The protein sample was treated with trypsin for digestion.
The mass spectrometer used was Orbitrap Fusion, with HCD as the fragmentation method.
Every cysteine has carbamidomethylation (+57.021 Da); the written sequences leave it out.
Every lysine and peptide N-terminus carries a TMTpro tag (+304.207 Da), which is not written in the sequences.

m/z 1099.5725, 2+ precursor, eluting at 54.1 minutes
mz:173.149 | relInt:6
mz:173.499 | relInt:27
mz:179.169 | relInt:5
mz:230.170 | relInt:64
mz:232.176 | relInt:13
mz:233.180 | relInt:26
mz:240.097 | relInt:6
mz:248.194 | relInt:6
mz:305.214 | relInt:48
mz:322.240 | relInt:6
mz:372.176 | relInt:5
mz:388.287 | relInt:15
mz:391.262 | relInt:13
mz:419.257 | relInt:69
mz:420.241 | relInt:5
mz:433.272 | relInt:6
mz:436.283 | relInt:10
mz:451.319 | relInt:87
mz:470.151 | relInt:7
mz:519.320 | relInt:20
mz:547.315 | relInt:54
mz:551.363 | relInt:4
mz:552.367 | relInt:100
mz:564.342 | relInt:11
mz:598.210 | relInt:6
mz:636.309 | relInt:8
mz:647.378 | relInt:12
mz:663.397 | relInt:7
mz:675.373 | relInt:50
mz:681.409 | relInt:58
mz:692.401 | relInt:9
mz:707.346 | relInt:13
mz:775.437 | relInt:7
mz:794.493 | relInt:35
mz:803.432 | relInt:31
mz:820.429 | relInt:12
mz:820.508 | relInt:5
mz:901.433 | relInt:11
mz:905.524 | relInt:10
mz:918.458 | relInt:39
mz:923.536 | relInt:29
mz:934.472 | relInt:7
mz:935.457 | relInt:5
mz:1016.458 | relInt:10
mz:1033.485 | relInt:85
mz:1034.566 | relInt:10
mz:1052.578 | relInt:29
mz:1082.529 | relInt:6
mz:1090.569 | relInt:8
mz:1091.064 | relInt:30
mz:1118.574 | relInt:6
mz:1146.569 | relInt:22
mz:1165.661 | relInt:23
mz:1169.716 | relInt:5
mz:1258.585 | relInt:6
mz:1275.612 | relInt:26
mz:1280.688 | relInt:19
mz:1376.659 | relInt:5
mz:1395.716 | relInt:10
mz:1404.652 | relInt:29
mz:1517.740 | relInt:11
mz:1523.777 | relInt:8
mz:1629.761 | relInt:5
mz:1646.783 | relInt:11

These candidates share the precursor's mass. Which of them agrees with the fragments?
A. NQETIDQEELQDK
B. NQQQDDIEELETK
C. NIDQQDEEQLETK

B

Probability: 99%
Fragment annotation: {"y2": 552.367, "y1": 451.319, "b6": 1033.485, "b1": 419.257, "y3": 681.409, "b2": 547.315, "b3": 675.373, "cleaved tag": 305.214, "b5": 918.458, "y4": 794.493, "b4": 803.432, "parent-NH3^2+": 1091.064, "y6": 1052.578, "b9": 1404.652, "y5": 923.536, "b8": 1275.612, "y7": 1165.661, "b7": 1146.569, "a2": 519.320, "y8": 1280.688, "a1": 391.262, "a3": 647.378, "b11": 1646.783, "b5-NH3": 901.433, "b10": 1517.740, "b6-NH3": 1016.458, "y5-H2O": 905.524, "y9": 1395.716, "y6-H2O": 1034.566, "parent-H2O^2+": 1090.569, "y10": 1523.777, "a4": 775.437, "y3-H2O": 663.397, "a7": 1118.574, "b8-NH3": 1258.585, "a9": 1376.659, "b11-NH3": 1629.761, "int IEE": 372.176}